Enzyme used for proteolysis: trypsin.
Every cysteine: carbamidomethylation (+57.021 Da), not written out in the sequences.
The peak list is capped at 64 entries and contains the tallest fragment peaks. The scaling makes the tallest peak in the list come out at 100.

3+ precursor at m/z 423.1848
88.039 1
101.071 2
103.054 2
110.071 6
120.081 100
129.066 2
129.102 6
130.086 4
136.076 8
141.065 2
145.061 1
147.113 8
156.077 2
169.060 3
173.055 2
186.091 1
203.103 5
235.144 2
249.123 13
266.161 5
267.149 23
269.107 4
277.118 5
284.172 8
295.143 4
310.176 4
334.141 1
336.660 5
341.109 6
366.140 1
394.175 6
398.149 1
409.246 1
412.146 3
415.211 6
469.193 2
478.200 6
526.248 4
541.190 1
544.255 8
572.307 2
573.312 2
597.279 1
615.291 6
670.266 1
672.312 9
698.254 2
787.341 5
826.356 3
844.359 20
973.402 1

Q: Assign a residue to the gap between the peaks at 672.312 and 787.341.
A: Spacing 115.029 -> asparagine (N) with deamidation, residue mass 115.027.

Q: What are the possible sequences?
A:
1. FFEGN(deam)GAEMHK, probability 99%

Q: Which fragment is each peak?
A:
147.113 → y(1)
284.172 → y(2)
415.211 → y(3)
544.255 → y(4)
615.291 → y(5)
672.312 → y(6)
336.660 → y(6)^2
787.341 → y(7)
394.175 → y(7)^2
844.359 → y(8)
973.402 → y(9)
295.143 → b(2)
129.102 → y(1)-H2O
130.086 → y(1)-NH3
266.161 → y(2)-H2O
526.248 → y(4)-H2O
597.279 → y(5)-H2O
826.356 → y(8)-H2O
478.200 → y(9)-H2O^2
267.149 → a(2)
101.071 → GA-CO internal
129.066 → GA internal
145.061 → GN(deam)-CO internal
173.055 → GN(deam) internal
249.123 → FE-CO internal
269.107 → MH internal
277.118 → FE internal
334.141 → FEG internal
398.149 → EMH internal
110.071 → immonium H
120.081 → immonium F

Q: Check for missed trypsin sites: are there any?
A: Zero missed sites.